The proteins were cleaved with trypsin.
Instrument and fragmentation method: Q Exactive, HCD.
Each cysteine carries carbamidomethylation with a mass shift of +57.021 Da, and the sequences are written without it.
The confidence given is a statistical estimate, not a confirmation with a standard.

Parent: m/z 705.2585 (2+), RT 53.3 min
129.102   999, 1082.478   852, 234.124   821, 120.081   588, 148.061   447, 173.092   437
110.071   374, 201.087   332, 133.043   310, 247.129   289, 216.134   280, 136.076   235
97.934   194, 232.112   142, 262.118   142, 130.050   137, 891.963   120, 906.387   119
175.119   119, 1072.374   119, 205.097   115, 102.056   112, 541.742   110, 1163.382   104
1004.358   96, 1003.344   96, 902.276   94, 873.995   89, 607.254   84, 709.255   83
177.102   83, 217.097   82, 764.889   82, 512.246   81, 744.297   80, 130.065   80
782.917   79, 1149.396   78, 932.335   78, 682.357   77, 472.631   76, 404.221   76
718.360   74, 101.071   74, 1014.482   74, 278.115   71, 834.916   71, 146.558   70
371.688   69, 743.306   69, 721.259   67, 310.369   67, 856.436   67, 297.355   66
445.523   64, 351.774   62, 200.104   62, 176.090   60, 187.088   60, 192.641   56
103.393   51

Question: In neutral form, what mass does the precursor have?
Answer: 1408.502 Da, found by subtracting 1.00728 from the m/z and multiplying the difference by 2.

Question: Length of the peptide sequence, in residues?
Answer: 11 residues long.

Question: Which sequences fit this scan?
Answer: NFDEEHCACVE - 0.99

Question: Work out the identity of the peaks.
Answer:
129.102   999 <?>, 1082.478   852 <?>, 234.124   821 <a(2)>, 120.081   588 <imm(F)>, 148.061   447 <y(1)>, 173.092   437 <?>
110.071   374 <imm(H)>, 201.087   332 <?>, 133.043   310 <imm(C(cam))>, 247.129   289 <y(2)>, 216.134   280 <?>, 136.076   235 <?>
97.934   194 <?>, 232.112   142 <?>, 262.118   142 <b(2)>, 130.050   137 <y(1)-H2O>, 891.963   120 <?>, 906.387   119 <?>
175.119   119 <?>, 1072.374   119 <?>, 205.097   115 <?>, 102.056   112 <imm(E)>, 541.742   110 <?>, 1163.382   104 <b(9)>
1004.358   96 <?>, 1003.344   96 <b(8)>, 902.276   94 <?>, 873.995   89 <?>, 607.254   84 <?>, 709.255   83 <?>
177.102   83 <?>, 217.097   82 <?>, 764.889   82 <?>, 512.246   81 <?>, 744.297   80 <?>, 130.065   80 <?>
782.917   79 <?>, 1149.396   78 <?>, 932.335   78 <b(7)>, 682.357   77 <?>, 472.631   76 <?>, 404.221   76 <?>
718.360   74 <?>, 101.071   74 <?>, 1014.482   74 <?>, 278.115   71 <?>, 834.916   71 <?>, 146.558   70 <?>
371.688   69 <?>, 743.306   69 <?>, 721.259   67 <?>, 310.369   67 <?>, 856.436   67 <?>, 297.355   66 <?>
445.523   64 <?>, 351.774   62 <?>, 200.104   62 <?>, 176.090   60 <?>, 187.088   60 <?>, 192.641   56 <?>
103.393   51 <?>

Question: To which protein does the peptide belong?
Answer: Uncharacterized protein (NEMVEDRAFT_v1g240587, A7RTL5), residues 245 to 255 (shared; other genes: 1).

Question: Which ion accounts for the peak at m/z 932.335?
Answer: The m/z 932.335 peak is b(7), meaning the first 7 residues (NFDEEHC), charge 1+.